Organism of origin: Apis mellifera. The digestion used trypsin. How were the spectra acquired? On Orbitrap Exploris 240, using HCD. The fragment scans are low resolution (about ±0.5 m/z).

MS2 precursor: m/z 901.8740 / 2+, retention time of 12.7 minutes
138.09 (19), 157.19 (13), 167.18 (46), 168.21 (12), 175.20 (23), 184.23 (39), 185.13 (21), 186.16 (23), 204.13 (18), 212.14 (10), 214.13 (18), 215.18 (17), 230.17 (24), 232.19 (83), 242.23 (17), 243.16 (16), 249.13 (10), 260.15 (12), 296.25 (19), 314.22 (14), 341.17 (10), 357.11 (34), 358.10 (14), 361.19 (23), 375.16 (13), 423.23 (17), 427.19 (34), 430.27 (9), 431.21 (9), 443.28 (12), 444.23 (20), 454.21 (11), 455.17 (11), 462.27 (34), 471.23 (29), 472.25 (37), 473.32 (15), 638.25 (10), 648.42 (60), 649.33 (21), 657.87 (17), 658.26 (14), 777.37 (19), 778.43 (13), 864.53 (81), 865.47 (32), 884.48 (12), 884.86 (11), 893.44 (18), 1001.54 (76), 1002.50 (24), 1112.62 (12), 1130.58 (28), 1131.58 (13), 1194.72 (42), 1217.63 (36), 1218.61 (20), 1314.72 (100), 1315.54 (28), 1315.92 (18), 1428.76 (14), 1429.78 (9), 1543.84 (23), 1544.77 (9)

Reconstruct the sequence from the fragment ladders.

The precursor at m/z 901.8740, charge 2+, has a neutral mass of 1801.733 Da.

We read the y series from the C-terminus, starting from water plus a proton (19.018):
y1 175.20: +156.18 = R
y(n) 361.19: +185.99 = tentatively W, or A + D, or E + G, or S + V, order unknown
y(n) 462.27: +101.08 = T
y(n) 648.42: +186.15 = W
y(n) 777.37: +128.95 = E
y(n) 864.53: +87.16 = S
y(n) 1001.54: +137.01 = H
y(n) 1130.58: +129.04 = E
y(n) 1217.63: +87.05 = S
y(n) 1314.72: +97.09 = P
y(n) 1428.76: +114.04 = N
y(n) 1543.84: +115.08 = D
Subtract the last y ion from the whole peptide (MH+): 258.90 = tentatively C + R, or K/Q + M, order unknown

b fragments, read from the N-terminus, starting with one proton (1.007):
b2 260.15: +259.14 = tentatively C + R, or K/Q + M, order unknown
b3 375.16: +115.01 = D

From these steps alone: [259.14 Da]DNPSEHSEWT[185.99 Da]R.

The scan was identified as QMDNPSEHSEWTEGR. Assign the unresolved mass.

QM accounts for the 259.14 gap (calc. 259.099).
EG accounts for the 185.99 gap (calc. 186.064).
Whole peptide: calculated 1801.733 Da, measured 1801.733.

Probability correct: 0.99
Fragment ions: y1 +R at 175.20; y3 +EG at 361.19; y4 +T at 462.27; y5 +W at 648.42; y6 +E at 777.37; y7 +S at 864.53; y8 +H at 1001.54; y9 +E at 1130.58; y10 +S at 1217.63; y11 +P at 1314.72; y11^2 at 657.87; y12 +N at 1428.76; y13 +D at 1543.84; b2 +QM at 260.15; b3 +D at 375.16; y1-H2O at 157.19; y2-H2O at 214.13; y4-H2O at 444.23; b2-H2O at 242.23; b4-H2O at 471.23; b4-NH3 at 472.25; y2 or a2 at 232.19; b4-NH3 M+1 at 473.32; y5 M+1 at 649.33; y7 M+1 at 865.47; y8 M+1 at 1002.50; y9 M+1 at 1131.58; y10 M+1 at 1218.61; y11 M+1 at 1315.54; y12 M+1 at 1429.78; y13 M+1 at 1544.77